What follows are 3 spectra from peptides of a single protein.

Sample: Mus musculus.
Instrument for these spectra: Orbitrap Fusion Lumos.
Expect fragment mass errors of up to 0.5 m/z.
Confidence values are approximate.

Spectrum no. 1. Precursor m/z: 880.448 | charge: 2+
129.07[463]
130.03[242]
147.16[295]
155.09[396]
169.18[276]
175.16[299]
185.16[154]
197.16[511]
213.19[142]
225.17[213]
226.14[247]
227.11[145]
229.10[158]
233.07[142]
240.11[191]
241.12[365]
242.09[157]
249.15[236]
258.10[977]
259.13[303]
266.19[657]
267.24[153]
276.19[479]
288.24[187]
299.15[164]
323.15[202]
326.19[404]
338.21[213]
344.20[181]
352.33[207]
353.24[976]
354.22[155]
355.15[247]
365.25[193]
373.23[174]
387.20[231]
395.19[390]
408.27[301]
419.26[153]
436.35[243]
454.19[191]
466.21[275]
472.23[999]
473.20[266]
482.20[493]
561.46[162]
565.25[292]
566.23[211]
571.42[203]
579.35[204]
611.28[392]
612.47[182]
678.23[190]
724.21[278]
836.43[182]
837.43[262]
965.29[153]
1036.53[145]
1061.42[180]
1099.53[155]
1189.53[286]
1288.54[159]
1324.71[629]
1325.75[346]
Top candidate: (-nh3)-QLQEELAEHQVPVEK (prob. 99%)
Assignments: 472.23 (y4), 258.10 (y2-H2O), 353.24 (b3), 197.16 (a2), 482.20 (b4), 276.19 (y2), 129.07 (y1-H2O), 611.28 (b5), 147.16 (y1), 1189.53 (b10), 724.21 (b6), 473.20 (y4 isotope), 225.17 (b2), 571.42 (y5), 454.19 (a4), 612.47 (b5 isotope), 836.43 (y7), 1061.42 (b9), 1288.54 (b11), 354.22 (b3 isotope), 1036.53 (y9)

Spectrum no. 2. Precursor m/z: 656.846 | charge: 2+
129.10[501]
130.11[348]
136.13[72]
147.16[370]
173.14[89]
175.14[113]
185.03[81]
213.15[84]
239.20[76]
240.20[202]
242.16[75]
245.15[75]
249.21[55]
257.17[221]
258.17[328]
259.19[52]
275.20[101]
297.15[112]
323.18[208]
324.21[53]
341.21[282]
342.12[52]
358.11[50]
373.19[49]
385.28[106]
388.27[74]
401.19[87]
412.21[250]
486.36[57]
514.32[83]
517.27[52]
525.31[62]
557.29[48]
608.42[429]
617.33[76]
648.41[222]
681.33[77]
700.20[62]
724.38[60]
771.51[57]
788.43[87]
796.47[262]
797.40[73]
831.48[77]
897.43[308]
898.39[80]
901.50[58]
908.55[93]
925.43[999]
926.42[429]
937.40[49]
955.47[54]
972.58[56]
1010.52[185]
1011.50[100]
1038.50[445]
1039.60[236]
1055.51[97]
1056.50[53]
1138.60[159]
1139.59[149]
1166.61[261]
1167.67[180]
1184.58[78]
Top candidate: (-nh3)-QTQALRDELQK (prob. 99%)
Assignments: 925.43 (b8), 129.10 (y1-H2O), 1038.50 (b9), 926.42 (b8 isotope), 147.16 (y1), 258.17 (y2-NH3), 897.43 (a8), 341.21 (b3), 796.47 (b7), 1166.61 (b10), 412.21 (b4), 1039.60 (b9 isotope), 257.17 (y2-H2O), 323.18 (b3-H2O), 1010.52 (a9), 1167.67 (b10 isotope), 1138.60 (a10), 275.20 (y2), 788.43 (y6), 213.15 (b2), 185.03 (a2), 1184.58 (y10-NH3), 681.33 (b6), 388.27 (y3), 797.40 (b7 isotope), 525.31 (b5), 901.50 (y7), 771.51 (y6-NH3), 972.58 (y8), 955.47 (y8-NH3), 517.27 (y4)

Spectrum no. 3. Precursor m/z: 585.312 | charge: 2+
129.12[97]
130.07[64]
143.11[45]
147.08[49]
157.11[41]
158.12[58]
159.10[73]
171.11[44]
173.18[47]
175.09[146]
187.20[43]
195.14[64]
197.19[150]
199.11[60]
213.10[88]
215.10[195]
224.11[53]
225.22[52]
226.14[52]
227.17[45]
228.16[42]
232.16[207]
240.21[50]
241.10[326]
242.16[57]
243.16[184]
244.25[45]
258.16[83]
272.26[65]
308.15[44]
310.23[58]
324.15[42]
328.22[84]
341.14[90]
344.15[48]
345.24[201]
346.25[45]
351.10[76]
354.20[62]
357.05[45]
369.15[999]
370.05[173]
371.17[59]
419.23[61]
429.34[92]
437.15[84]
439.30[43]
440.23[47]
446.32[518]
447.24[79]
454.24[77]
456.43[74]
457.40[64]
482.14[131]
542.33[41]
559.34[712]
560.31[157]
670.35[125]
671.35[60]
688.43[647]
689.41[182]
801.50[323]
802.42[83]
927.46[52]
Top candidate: (-nh3)-QEQLELTLGR (prob. 99%)
Assignments: 369.15 (b3), 559.34 (y5), 688.43 (y6), 446.32 (y4), 241.10 (b2), 801.50 (y7), 232.16 (y2), 345.24 (y3), 215.10 (y2-NH3), 689.41 (y6 isotope), 370.05 (b3 isotope), 560.31 (y5 isotope), 175.09 (y1), 482.14 (b4), 670.35 (y6-H2O), 429.34 (y4-NH3), 341.14 (a3), 213.10 (a2), 328.22 (y3-NH3), 802.42 (y7 isotope), 447.24 (y4 isotope), 454.24 (a4), 351.10 (b3-H2O), 158.12 (y1-NH3), 224.11 (b2-NH3), 157.11 (y1-H2O), 542.33 (y5-NH3)

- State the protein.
  Microtubule-actin cross-linking factor 1, isoforms 1/2/3/4 (Macf1, Q9QXZ0).